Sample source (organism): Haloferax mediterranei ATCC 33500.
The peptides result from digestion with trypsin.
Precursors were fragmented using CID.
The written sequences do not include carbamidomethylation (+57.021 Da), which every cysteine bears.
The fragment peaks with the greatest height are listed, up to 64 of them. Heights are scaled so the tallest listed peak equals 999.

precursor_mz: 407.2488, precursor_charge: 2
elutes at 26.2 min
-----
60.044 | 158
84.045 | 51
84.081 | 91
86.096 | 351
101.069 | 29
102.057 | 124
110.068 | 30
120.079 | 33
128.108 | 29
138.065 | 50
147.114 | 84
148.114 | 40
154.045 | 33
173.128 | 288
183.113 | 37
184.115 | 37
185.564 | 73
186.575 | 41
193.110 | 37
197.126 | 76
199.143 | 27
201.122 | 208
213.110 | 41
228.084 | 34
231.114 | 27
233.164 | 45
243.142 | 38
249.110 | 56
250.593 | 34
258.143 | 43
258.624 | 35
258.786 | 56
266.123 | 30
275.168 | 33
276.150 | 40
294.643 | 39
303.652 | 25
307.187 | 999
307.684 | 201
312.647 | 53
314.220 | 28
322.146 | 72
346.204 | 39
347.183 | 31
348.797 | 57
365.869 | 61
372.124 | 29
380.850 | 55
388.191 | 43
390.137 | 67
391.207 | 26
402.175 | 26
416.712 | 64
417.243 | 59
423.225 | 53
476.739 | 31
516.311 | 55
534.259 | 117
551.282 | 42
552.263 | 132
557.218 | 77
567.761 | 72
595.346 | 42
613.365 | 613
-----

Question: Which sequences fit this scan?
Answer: SLPVAAGAK [0.90]

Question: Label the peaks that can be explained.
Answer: 60.044 a1; 84.081 imm(K-NH3); 86.096 imm(L/I); 147.114 y1; 173.128 a2; 183.113 b2-H2O; 197.126 int(PV); 201.122 b2; 258.143 y3-NH3; 275.168 y3; 307.187 y7^2; 346.204 y4; 417.243 y5; 516.311 y6; 613.365 y7

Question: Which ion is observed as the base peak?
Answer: m/z 307.187 is due to y7^2, that is, the last 7 residues (PVAAGAK), charge 2+.

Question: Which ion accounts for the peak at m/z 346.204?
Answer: m/z 346.204 is labelled y4, which refers to the last 4 residues (AGAK), charge 1+.

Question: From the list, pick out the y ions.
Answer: y1, y3, y4, y5, y6 and y7.

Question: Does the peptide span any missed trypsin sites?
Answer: No.